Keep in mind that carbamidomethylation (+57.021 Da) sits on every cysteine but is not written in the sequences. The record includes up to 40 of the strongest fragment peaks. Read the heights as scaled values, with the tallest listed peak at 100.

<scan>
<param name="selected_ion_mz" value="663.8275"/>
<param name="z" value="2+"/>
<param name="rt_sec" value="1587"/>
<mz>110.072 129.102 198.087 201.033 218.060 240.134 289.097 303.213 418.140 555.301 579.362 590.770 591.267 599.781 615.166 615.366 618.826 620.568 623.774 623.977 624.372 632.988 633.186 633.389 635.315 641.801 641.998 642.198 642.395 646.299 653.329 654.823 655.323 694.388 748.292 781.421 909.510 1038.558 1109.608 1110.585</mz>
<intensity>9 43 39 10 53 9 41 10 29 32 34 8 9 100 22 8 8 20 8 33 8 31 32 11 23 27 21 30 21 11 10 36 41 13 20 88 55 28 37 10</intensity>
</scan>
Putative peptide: GCAEKSDYIRK [99%]
Modifications: only the fixed ones; Molecular formula: C55H91N17O19S; Calculated monoisotopic mass: 1325.6398 Da; Precursor error: +0.5 ppm; Explained intensity: 52%
Annotated peaks:
  129.102 y1-H2O
  218.060 b2
  289.097 b3
  303.213 y2
  418.140 b4
  555.301 y9++
  579.362 y4
  590.770 b10++
  591.267 b10++ isotope
  635.315 y10++
  654.823 prec-H2O++
  655.323 prec-H2O++ isotope
  694.388 y5
  748.292 b7
  781.421 y6
  909.510 y7
  1038.558 y8

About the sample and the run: Sample species: Homo sapiens. Conditions of this sample: extract: K-GG peptide immunoprecipitation. Digested with trypsin. The fragments were produced by HCD.